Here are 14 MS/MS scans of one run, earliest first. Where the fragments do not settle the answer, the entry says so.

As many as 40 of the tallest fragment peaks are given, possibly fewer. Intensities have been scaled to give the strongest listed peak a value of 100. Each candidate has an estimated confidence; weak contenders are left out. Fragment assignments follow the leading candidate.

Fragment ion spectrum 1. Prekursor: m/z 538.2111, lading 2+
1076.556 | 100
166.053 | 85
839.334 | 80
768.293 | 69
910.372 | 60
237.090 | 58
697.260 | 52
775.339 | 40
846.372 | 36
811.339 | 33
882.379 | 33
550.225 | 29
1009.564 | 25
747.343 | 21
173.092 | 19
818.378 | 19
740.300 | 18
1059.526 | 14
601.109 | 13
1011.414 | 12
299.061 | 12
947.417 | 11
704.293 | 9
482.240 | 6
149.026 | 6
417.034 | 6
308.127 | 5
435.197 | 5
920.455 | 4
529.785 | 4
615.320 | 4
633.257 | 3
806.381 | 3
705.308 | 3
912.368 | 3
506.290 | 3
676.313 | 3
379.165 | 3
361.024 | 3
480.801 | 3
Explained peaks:
166.053 → y1+
839.334 → b7+
768.293 → b6+
910.372 → b8+
237.090 → y2+
811.339 → a7+
882.379 → a8+
550.225 → b4+
173.092 → y2-CH4SO+
740.300 → a6+
308.127 → y3+
435.197 → b3+
Putative IDs:
1. RYDDMSAAM[+15.9949] 35%
2. RYDDMASAM[+15.9949] 35%

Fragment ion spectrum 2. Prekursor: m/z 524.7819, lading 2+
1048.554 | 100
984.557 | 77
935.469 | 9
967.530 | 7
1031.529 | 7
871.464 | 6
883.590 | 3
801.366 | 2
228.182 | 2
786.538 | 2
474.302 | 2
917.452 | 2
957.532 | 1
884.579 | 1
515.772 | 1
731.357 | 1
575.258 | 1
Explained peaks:
1048.554 → precursor+
801.366 → b7-NH3+
228.182 → a2+
474.302 → y4+
917.452 → b8+
515.772 → precursor-H2O++
731.357 → b6+
575.258 → b5+
Putative IDs:
1. RVM[+15.9949]GDRSVL 85%
Modifications: oxidation on M3; Share of listed intensity explained: 49%; Bonds covered: 3 of 8; Source protein: ER membrane protein complex subunit 1 (EMC1, Q8N766)

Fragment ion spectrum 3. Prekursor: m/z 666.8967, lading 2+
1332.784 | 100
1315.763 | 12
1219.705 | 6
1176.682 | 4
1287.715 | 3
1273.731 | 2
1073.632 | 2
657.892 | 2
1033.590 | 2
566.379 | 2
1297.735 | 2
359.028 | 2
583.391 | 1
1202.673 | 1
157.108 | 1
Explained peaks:
1332.784 → precursor+
1176.682 → y11+
1073.632 → b10+
657.892 → precursor-H2O++
Putative IDs:
1. RPIATAGLHRQL 60%

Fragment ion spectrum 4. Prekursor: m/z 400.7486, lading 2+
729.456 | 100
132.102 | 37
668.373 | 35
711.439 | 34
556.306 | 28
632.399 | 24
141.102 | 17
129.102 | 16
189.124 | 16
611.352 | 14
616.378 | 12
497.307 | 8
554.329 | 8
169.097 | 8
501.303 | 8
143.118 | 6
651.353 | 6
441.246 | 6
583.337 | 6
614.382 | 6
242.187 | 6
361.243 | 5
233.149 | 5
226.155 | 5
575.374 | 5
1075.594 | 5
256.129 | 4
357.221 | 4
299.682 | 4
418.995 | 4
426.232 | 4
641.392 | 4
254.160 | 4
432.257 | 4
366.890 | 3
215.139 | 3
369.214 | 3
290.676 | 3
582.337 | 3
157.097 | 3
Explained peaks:
729.456 → y7+
132.102 → y1+
711.439 → y7-H2O+
632.399 → y6+
141.102 → a2+
497.307 → internal PGTLK
169.097 → b2+
614.382 → y6-H2O+
242.187 → internal LK
361.243 → y3+
233.149 → y2+
575.374 → y5+
256.129 → internal PGT
215.139 → y2-H2O+
369.214 → internal PGTL
Putative IDs:
1. APGTLKTL 98%
Modifications: none; Share of listed intensity explained: 56%; Bonds covered: 6 of 7

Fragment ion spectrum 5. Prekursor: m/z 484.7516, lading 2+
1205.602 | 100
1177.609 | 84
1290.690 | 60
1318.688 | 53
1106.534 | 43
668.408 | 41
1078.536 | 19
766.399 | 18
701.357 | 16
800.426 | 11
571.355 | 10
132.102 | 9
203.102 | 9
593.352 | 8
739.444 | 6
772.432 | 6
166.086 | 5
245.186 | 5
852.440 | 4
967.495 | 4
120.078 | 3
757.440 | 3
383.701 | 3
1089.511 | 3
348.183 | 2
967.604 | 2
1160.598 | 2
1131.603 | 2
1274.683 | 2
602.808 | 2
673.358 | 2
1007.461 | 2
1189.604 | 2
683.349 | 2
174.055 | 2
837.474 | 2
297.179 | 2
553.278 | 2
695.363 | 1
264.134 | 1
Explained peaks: nothing assigned
Putative IDs: not identified

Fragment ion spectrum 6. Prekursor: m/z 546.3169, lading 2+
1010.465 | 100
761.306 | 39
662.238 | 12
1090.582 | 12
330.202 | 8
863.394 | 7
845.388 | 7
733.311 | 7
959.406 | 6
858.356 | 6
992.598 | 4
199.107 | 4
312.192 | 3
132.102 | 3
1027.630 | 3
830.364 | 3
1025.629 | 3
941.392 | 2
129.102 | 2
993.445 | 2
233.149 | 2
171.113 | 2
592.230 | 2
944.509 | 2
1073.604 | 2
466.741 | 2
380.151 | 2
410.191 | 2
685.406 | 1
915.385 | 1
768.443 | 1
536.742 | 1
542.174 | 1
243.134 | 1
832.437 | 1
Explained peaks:
132.102 → y1+
685.406 → b6+
768.443 → b7-CH4SO+
832.437 → b7+
Putative IDs:
1. KPNFVVM[+15.9949]KL 90%
Modifications: oxidation on M7; Share of listed intensity explained: 3%; Bonds covered: 3 of 8; Source protein: N-alpha-acetyltransferase 35, NatC auxiliary subunit (NAA35, Q5VZE5)

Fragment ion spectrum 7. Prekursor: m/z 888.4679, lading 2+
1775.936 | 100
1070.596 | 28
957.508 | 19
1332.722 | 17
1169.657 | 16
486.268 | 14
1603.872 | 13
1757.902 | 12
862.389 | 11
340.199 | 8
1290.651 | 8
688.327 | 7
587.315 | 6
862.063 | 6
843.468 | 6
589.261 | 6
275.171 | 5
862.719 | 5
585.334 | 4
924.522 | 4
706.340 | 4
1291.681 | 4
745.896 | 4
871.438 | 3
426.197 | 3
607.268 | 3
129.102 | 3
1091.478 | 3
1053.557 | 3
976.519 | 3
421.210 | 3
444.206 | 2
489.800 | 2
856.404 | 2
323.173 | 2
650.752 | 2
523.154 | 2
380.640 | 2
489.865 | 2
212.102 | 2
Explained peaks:
1070.596 → y9+
957.508 → y8+
1332.722 → y11+
1169.657 → y10+
486.268 → y4+
1603.872 → y14+
340.199 → internal PNK
1290.651 → b12+
688.327 → b7-H2O+
587.315 → y5+
843.468 → y7+
589.261 → b6-H2O+
275.171 → y2+
585.334 → y10++
706.340 → b7+
745.896 → y13++
426.197 → b5-H2O+
607.268 → b6+
1053.557 → y9-NH3+
421.210 → internal GTYV
444.206 → b5+
212.102 → internal PN
Putative IDs:
1. GDLGTYVINKQTPNKQ 99%
Modifications: none; Share of listed intensity explained: 52%; Bonds covered: 10 of 15; Source protein: Frataxin, mitochondrial (FXN, Q16595)

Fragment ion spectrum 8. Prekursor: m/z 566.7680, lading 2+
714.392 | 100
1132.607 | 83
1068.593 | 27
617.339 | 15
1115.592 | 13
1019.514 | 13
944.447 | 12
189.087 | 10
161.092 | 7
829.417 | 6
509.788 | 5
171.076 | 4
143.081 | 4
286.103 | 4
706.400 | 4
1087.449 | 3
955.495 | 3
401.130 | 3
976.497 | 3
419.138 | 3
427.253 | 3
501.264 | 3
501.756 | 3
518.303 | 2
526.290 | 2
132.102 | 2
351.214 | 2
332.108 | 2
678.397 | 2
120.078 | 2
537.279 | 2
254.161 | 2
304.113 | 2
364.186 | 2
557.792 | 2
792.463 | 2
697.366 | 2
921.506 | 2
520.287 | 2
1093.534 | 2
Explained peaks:
714.392 → y6+
617.339 → y5+
944.447 → y8+
189.087 → b2+
161.092 → a2+
829.417 → y7+
171.076 → b2-H2O+
286.103 → b3-H2O+
401.130 → b4-H2O+
419.138 → b4+
351.214 → internal PPR
332.108 → internal TDD
254.161 → internal PR
304.113 → b3+
364.186 → y3+
697.366 → y6-NH3+
520.287 → y4+
Putative IDs:
1. STDDPPRPTF 99%
Modifications: none; Share of listed intensity explained: 49%; Bonds covered: 6 of 9; Source protein: Transcriptional adapter 2-alpha (TADA2A, O75478)

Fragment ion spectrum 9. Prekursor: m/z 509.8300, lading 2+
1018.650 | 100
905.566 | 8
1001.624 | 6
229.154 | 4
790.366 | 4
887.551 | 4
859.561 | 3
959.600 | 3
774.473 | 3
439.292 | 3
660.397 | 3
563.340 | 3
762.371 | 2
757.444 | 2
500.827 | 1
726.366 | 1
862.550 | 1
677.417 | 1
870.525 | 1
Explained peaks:
1018.650 → precursor+
887.551 → b8+
859.561 → a8+
774.473 → b7+
439.292 → y4+
660.397 → b6-NH3+
563.340 → b5-NH3+
757.444 → b7-NH3+
500.827 → precursor-H2O++
862.550 → y8+
677.417 → b6+
870.525 → b8-NH3+
Putative IDs:
1. RPRGLPPLL 90%
Modifications: none; Share of listed intensity explained: 81%; Bonds covered: 5 of 8; Source protein: Tectonic-1 (TCTN1, Q2MV58)

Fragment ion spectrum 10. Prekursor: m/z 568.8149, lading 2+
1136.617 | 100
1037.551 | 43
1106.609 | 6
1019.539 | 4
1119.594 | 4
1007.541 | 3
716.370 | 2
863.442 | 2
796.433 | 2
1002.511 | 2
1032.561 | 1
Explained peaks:
1136.617 → precursor+
1019.539 → b8+
716.370 → b6+
863.442 → b7+
796.433 → y6+
1002.511 → b8-NH3+
1032.561 → y8-NH3+
Putative IDs:
1. SPREVFFRV 90%
Modifications: none; Share of listed intensity explained: 67%; Bonds covered: 4 of 8; Source protein: Apoptosis regulator BAX (BAX, Q07812)

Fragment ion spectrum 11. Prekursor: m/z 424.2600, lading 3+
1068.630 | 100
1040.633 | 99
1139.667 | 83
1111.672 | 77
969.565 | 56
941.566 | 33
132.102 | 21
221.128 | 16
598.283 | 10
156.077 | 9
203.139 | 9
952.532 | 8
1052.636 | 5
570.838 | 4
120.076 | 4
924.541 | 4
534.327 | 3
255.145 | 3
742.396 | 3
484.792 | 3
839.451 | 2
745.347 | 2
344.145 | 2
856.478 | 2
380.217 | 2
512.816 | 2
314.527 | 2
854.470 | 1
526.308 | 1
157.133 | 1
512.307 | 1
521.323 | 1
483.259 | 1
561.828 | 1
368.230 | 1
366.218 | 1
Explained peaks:
1068.630 → b9+
1040.633 → a9+
1139.667 → b10+
1111.672 → a10+
969.565 → b8+
941.566 → a8+
132.102 → y1+
203.139 → y2+
952.532 → b8-NH3+
742.396 → b6-NH3+
839.451 → b7-NH3+
856.478 → b7+
380.217 → b6++
526.308 → b9-NH3++
561.828 → b10-NH3++
Putative IDs:
1. VPRSRYPLVAL 95%
Modifications: none; Share of listed intensity explained: 87%; Bonds covered: 5 of 10; Source protein: Cell growth regulator with RING finger domain protein 1 (CGRRF1, Q99675)

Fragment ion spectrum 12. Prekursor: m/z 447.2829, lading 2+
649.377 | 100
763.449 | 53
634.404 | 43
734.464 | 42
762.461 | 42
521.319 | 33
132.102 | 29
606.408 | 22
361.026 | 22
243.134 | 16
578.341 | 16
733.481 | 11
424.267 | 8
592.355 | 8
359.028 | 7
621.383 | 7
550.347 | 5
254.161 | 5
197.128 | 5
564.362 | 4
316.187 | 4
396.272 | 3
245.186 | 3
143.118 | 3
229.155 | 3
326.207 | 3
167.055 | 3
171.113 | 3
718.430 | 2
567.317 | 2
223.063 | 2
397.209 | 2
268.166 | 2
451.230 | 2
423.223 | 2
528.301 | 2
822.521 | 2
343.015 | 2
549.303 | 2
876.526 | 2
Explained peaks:
649.377 → b7+
763.449 → y8-NH3+
734.464 → a8+
762.461 → b8+
132.102 → y1+
424.267 → b4+
592.355 → b6+
621.383 → a7+
564.362 → a6+
316.187 → b7-H2O++
396.272 → a4+
245.186 → y2+
143.118 → internal GI-CO
171.113 → internal GI
268.166 → b3+
Putative IDs:
1. LPGRAPGIL 95%
2. RPLGPIQL 5%
Modifications: none; Share of listed intensity explained: 59%; Bonds covered: 5 of 8; Source protein: Spermatogenesis-associated protein 31E1 (SPATA31E1, Q6ZUB1)

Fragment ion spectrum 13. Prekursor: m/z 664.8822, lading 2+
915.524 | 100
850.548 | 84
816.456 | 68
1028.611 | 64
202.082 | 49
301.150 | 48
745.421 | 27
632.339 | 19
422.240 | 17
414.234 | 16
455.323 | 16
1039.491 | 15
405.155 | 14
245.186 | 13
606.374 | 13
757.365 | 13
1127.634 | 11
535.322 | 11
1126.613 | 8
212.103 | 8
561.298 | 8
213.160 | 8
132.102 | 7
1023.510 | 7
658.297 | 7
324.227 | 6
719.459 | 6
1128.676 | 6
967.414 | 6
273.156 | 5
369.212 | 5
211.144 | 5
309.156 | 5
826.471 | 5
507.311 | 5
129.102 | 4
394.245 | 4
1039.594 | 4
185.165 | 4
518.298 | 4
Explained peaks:
915.524 → y9+
816.456 → y8+
1028.611 → y10+
202.082 → b2+
301.150 → b3+
745.421 → y7+
632.339 → y6+
414.234 → b4+
1126.613 → b11+
561.298 → y5+
213.160 → internal VI
273.156 → a3+
1039.594 → b10+
185.165 → internal VI-CO
Putative IDs:
1. SNVIVALARDSLA 99%
Modifications: none; Share of listed intensity explained: 59%; Bonds covered: 9 of 12; Source protein: Sortilin-related receptor (SORL1, Q92673)

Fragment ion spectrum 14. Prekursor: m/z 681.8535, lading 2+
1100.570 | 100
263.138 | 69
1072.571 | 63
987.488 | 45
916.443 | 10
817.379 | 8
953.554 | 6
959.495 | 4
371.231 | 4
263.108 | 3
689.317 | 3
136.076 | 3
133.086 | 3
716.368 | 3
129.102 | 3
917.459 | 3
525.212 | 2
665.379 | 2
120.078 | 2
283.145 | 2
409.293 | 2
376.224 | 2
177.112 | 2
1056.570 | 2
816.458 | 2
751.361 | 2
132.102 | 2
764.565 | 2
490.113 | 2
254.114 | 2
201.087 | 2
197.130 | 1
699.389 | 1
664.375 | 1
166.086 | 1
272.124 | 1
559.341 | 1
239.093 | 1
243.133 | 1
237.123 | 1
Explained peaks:
1100.570 → b12+
263.138 → y2+
1072.571 → a12+
987.488 → b11+
916.443 → b10+
817.379 → b9+
959.495 → a11+
689.317 → b7+
120.078 → Imm-F
376.224 → y3+
254.114 → b3-H2O+
201.087 → b2+
166.086 → y1+
272.124 → b3+
Putative IDs:
1. [+42.0106]-ASASSSRAGVALPF 99%
Modifications: acetylation on the N-terminus; Share of listed intensity explained: 84%; Bonds covered: 8 of 13; Source protein: NEDD4-like E3 ubiquitin-protein ligase WWP2 (WWP2, O00308)

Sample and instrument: Sample from Homo sapiens. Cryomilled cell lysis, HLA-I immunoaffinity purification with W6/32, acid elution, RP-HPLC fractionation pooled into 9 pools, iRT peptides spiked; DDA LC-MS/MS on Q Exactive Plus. The peptides were analyzed without enzymatic digestion.